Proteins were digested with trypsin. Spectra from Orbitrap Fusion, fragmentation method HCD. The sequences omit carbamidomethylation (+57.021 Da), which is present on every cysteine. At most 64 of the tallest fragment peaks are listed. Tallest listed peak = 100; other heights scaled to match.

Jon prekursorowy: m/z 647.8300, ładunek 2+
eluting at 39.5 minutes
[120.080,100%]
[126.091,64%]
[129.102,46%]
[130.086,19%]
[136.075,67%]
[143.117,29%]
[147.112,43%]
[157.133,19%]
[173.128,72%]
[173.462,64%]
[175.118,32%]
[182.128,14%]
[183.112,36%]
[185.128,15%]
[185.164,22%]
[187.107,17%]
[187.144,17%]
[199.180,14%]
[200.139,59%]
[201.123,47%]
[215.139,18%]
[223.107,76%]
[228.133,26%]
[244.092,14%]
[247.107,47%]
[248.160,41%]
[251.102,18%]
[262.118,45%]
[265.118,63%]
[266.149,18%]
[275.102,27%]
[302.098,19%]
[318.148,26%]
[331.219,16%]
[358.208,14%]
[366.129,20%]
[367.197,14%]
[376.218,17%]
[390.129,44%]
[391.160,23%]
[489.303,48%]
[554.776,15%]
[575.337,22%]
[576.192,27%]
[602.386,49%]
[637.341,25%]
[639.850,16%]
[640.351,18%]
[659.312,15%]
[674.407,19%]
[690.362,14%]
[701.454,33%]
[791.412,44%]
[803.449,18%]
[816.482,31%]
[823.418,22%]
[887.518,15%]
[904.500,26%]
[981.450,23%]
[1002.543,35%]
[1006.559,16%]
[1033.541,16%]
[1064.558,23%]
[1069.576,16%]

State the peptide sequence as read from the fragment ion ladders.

A precursor at m/z 647.8300 with charge 2+ means a neutral mass of 1293.645 Da.

y ions read from the C-terminal end; the starting point is water plus a proton (19.018):
y1 147.112: +128.094 = K
y2 248.160: +101.048 = T
y3 376.218: +128.058 = Q
y4 489.303: +113.085 = L/I
y5 602.386: +113.083 = L/I
y6 701.454: +99.068 = V
y7 816.482: +115.028 = D
y8 887.518: +71.036 = A
y9 1002.543: +115.025 = D
How far from the last y ion to MH+? 292.11 = a mass that would fit E + Y

Putting the steps together: [292.11]DADVLLQTK. This is not a full sequence. Leu and Ile weigh the same, so both are written L.

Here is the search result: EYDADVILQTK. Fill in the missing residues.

292.11: EY, 292.106 by calculation
Peptide mass: 1293.645 Da (calculated).

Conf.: 99%
Assignments: imm. Y at 136.075, a2 at 265.118, y5 at 602.386, y4 at 489.303, y1-H2O at 129.102, b3-H2O at 390.129, y1 at 147.112, y2 at 248.160, y9 at 1002.543, y6 at 701.454, y7 at 816.482, b2-H2O at 275.102, b5-H2O at 576.192, DAD internal at 302.098, y1-NH3 at 130.086, y3 at 376.218, y8 at 887.518, y3-H2O at 358.208